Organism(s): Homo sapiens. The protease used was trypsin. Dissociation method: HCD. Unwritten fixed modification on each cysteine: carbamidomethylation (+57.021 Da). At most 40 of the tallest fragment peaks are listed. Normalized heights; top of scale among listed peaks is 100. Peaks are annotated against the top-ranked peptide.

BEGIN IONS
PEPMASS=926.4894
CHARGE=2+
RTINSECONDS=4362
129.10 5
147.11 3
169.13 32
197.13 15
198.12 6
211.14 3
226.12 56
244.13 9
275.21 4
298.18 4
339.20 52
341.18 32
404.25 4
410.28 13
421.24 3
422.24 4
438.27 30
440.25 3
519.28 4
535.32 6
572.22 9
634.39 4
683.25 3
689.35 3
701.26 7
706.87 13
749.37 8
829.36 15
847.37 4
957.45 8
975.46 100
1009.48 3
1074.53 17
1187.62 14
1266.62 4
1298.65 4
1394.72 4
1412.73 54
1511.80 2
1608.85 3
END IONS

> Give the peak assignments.
147.11	y_1 +K
275.21	y_2 +K
404.25	y_3 +E
519.28	y_4 +D
749.37	y_6 +TE
975.46	y_8 +PE
1074.53	y_9 +V
1187.62	y_10 +L
1412.73	y_12 +PQ
706.87	y_12++
1511.80	y_13 +V
1608.85	y_14 +P
244.13	b_2 +(+43.01)-SL
341.18	b_3 +P
440.25	b_4 +V
129.10	y_1-H2O
957.45	y_8-H2O
1298.65	y_11-NH3
1394.72	y_12-H2O
226.12	b_2-H2O
422.24	b_4-H2O
169.13	internal-PV-CO
197.13	internal-PV
211.14	internal-LP
339.20	internal-PQL
438.27	internal-VPQL
535.32	internal-PVPQL
572.22	internal-PETED
634.39	internal-PVPQLV
701.26	internal-PETEDE

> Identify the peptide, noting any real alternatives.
{"(+43.01)-SLPVPQLVPETEDEKK": "high"}

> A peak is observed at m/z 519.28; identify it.
What appears at m/z 519.28 is y_4, namely the last 4 residues (DEKK), charge 1+.

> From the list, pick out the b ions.
b2, b3 and b4.

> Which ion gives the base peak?
m/z 975.46 represents y_8, namely the last 8 residues (PETEDEKK), charge 1+.